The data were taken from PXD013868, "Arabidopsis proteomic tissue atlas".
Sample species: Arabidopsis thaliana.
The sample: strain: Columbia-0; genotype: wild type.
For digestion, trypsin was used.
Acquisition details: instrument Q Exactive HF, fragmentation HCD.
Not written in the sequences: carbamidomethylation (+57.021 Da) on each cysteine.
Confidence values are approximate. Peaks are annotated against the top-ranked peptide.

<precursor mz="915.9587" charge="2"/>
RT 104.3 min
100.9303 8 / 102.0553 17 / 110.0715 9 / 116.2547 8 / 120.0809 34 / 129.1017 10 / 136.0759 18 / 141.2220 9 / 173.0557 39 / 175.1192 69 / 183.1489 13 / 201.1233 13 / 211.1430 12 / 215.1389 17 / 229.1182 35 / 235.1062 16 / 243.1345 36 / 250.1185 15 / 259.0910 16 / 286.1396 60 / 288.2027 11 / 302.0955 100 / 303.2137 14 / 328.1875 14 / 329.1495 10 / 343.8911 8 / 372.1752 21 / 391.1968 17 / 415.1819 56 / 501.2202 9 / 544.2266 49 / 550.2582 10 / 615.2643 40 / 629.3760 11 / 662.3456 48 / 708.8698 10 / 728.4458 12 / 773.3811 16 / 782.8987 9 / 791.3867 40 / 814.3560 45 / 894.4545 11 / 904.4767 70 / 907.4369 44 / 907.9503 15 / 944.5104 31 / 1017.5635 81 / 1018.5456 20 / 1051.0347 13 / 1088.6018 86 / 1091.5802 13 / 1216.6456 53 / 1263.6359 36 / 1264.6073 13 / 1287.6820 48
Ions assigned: 102.0553: imm(E), 173.0557: b1+, 175.1192: y1+, 215.1389: int(LE-CO), 243.1345: int(LE), 259.0910: int(EE), 286.1396: b2+, 303.2137: y2+, 372.1752: int(LEE), 415.1819: b3+, 544.2266: b4+, 615.2643: b5+, 662.3456: y5+, 708.8698: y12++, 773.3811: y13++, 791.3867: y6+, 814.3560: b7+, 904.4767: y7+, 907.4369: prec-NH3++, 1017.5635: y8+, 1088.6018: y9+, 1216.6456: y10+, 1287.6820: y11+
What it could be:
#1 (carb)-ELEEAQALLEETEKR 90%
Formula: C76H127N21O31 | Calculated mass: 1829.9007 Da | Error: +1.2 ppm | Matched intensity: 63% | Precursor neutral mass: 1829.903 Da